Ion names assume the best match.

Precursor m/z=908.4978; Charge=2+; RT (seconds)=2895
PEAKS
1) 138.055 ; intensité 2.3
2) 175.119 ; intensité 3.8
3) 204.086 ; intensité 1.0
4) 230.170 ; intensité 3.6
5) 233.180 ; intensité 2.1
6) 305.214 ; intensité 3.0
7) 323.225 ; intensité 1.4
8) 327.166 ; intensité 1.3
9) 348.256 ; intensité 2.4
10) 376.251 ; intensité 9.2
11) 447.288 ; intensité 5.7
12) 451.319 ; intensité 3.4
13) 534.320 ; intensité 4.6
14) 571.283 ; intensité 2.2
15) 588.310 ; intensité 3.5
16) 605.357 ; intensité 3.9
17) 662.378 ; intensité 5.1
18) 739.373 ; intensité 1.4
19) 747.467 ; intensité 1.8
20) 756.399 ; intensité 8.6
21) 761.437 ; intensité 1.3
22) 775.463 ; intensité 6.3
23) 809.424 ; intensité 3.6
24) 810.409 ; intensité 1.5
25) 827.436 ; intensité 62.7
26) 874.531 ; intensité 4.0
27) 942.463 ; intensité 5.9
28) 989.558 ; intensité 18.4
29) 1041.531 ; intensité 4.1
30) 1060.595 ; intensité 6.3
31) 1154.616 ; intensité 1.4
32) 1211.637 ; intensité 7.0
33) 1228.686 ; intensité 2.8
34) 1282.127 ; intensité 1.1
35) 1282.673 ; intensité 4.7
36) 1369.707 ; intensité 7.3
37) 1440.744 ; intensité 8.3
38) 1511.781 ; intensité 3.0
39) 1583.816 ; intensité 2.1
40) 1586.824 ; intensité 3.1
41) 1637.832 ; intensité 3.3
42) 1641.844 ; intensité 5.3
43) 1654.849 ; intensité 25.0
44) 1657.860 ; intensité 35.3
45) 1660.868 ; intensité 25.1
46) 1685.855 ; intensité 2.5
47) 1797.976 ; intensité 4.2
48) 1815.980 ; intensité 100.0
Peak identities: 175.119 is y1 +R | 588.310 is y6 | 756.399 is y8 +PA | 827.436 is y9 +A | 942.463 is y10 +D | 1041.531 is y11 +V | 1154.616 is y12 +L | 1211.637 is y13 +G | 1282.673 is y14 +A | 1369.707 is y15 +S | 1440.744 is y16 +A | 376.251 is b1 +[TMTpro]-A | 447.288 is b2 +A | 534.320 is b3 +S | 605.357 is b4 +A | 662.378 is b5 +G | 775.463 is b6 +L | 874.531 is b7 +V | 989.558 is b8 +D | 1060.595 is b9 +A | 1228.686 is b11 +PA | 571.283 is y6-NH3 | 739.373 is y8-NH3 | 809.424 is y9-H2O | 810.409 is y9-NH3 | 348.256 is a1 | 747.467 is a6 | 1815.980 is prec | 327.166 is int(APSA) | 305.214 is cleaved tag
Best candidate: [TMTpro]-AASAGLVDAPAPSAASR
Certainty: 99%
Molecular formula: C71[13C]7H131N21[15N]2O26 | Monoisotopic mass: 1814.9811 Da | Mass error: -0.0 ppm | Explained intensity: 71% | Specificity: one end was not made by the enzyme | Stretches of unproven order: P10-A11, P12-S16

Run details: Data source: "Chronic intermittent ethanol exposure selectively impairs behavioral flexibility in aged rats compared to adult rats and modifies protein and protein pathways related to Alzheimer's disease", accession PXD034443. The sample originates from Rattus norvegicus. Recorded for this sample: material: hippocampus; time: young adult (8 weeks old at start); tmt mix: ethanol gavage and water gavage rats; fraction: 21. The peptides come from proteins digested with trypsin. What were the spectra measured on? Q Exactive HF.